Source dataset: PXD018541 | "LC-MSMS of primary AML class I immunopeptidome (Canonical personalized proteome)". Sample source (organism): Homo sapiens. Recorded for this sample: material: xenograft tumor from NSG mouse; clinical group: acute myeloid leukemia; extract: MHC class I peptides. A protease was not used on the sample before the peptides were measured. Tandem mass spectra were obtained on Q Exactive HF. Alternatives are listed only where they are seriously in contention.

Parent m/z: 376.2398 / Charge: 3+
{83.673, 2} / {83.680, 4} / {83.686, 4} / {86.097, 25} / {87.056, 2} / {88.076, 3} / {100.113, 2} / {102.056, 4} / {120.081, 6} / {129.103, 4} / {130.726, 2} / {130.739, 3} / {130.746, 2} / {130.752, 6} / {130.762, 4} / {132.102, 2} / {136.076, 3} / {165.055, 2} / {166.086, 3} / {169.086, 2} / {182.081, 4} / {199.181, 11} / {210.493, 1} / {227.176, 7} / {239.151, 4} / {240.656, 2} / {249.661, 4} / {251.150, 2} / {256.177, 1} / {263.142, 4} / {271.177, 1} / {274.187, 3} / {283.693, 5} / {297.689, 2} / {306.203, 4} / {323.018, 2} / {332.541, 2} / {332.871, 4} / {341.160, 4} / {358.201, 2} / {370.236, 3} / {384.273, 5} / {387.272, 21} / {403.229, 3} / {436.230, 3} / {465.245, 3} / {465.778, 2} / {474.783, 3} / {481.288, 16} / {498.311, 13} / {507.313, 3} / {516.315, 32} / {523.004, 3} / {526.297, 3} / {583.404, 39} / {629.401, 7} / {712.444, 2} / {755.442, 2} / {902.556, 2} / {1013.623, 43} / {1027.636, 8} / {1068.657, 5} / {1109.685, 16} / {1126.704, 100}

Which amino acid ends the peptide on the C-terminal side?
Leucine or isoleucine, written L/I.

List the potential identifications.
VRKNIEVRL, 99%

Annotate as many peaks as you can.
86.097  Imm-L/I
87.056  Imm-N
102.056  Imm-E
120.081  b2-NH3++
132.102  y1
239.151  b2-NH3
240.656  b4-H2O++
249.661  b4++
256.177  b2
271.177  y2-NH3
297.689  b5-NH3++
306.203  b5++
370.236  parent-H2O+++
384.273  b3
387.272  y3
481.288  b4-NH3
498.311  b4
516.315  y4
629.401  y5
1027.636  y8
1126.704  parent

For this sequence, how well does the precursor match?
Calculation gives m/z 376.2400, hence an error of -0.6 ppm.

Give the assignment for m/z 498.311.
m/z 498.311 is b4: the first 4 residues (VRKN), charge 1+.